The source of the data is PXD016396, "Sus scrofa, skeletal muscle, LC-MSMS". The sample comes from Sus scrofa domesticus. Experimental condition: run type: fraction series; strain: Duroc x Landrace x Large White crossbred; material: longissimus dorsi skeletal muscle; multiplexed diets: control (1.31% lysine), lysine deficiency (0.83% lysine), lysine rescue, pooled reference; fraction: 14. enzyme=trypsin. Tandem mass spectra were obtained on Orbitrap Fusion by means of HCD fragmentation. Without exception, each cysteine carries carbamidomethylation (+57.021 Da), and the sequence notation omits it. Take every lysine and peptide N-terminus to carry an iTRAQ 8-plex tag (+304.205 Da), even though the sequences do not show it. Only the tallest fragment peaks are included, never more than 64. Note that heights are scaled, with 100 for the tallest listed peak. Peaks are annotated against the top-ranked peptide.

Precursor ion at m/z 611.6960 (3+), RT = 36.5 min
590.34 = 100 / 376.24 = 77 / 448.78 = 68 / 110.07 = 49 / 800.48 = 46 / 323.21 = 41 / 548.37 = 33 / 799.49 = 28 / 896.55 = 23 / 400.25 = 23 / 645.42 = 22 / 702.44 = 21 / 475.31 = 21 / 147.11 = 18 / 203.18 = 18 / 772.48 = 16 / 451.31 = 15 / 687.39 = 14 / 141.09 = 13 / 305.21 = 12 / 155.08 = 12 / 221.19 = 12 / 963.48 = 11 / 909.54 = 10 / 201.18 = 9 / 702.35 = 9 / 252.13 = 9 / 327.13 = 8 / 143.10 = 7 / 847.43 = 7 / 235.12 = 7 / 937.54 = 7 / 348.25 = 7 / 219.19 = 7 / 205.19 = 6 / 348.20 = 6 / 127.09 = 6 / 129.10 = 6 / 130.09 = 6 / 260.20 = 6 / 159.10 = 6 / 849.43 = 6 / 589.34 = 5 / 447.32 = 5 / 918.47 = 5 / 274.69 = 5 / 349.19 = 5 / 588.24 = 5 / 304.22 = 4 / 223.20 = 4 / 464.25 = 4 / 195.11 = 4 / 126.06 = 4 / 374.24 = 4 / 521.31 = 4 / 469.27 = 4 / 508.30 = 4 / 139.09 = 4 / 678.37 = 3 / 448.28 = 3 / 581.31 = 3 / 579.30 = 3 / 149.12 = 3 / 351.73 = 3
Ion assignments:
451.31 → y1 +K
548.37 → y2 +P
274.69 → y2++
645.42 → y3 +P
323.21 → y3++
702.44 → y4 +G
351.73 → y4++
799.49 → y5 +P
400.25 → y5++
896.55 → y6 +P
448.78 → y6++
376.24 → b1 +A
475.31 → b2 +V
590.34 → b3 +D
687.39 → b4 +P
800.48 → b5 +L
937.54 → b6 +H
469.27 → b6++
348.25 → a1
447.32 → a2
772.48 → a5
909.54 → a6
127.09 → int(PG-CO)
155.08 → int(PG)
195.11 → int(PP)
235.12 → int(HP)
252.13 → int(PPG)
348.20 → int(PLH)
110.07 → Imm-H
Suggested sequence: AVDPLHPPGPPK (confidence 0.99)
PTMs: only the fixed ones; Molecular formula: C71[13C]14H137N21[15N]2O21; Precursor mass error: -5.9 ppm; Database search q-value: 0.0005; Residues whose order the peaks leave open: none